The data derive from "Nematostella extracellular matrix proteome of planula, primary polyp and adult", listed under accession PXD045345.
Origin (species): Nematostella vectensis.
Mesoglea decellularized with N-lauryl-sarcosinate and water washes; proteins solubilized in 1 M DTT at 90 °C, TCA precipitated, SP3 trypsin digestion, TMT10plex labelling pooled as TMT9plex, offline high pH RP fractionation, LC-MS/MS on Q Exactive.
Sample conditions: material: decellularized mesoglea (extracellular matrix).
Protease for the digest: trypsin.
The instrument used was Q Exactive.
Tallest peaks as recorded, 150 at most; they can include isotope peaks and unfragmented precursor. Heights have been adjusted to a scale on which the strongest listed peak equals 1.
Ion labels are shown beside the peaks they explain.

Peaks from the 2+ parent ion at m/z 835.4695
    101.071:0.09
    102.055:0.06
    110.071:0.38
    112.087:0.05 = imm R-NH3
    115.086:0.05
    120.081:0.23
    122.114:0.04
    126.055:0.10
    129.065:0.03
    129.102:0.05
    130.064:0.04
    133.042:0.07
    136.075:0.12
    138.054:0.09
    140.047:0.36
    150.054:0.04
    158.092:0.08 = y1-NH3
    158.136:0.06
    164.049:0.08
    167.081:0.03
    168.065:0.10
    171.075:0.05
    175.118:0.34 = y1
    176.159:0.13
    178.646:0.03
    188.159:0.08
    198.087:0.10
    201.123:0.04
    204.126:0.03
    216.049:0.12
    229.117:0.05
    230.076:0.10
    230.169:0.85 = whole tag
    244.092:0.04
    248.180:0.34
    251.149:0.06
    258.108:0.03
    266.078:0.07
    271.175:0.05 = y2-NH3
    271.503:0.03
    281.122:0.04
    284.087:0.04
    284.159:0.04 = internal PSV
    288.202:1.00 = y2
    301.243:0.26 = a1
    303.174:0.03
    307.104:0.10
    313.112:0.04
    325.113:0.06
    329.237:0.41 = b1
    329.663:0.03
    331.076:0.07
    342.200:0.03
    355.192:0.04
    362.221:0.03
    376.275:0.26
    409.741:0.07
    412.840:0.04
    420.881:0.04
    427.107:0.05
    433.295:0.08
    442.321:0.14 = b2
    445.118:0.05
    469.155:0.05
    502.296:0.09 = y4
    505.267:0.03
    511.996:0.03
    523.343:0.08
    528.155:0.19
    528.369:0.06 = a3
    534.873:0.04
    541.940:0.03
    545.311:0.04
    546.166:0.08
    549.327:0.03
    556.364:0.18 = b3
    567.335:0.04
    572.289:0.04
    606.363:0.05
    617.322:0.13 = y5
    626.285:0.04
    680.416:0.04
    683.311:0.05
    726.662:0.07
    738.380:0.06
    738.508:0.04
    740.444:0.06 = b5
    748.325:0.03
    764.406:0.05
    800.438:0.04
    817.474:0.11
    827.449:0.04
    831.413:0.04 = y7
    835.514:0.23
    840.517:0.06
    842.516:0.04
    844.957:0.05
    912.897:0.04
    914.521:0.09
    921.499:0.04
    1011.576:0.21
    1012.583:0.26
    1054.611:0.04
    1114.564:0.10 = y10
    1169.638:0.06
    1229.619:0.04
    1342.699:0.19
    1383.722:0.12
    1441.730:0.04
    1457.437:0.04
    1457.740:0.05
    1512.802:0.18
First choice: [TMT6plex]-VINPSVVDN[Deamidated]VDLR [high]
PTMs: a TMT 6/10/11-plex tag on the N-terminus and deamidation on N9
Monoisotopic mass: 1668.9249 Da
Precursor error: -0.3 ppm
Explained intensity: 34%
Backbone bonds with an ion: 9 of 12
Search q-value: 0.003
Protein's organism: Nematostella vectensis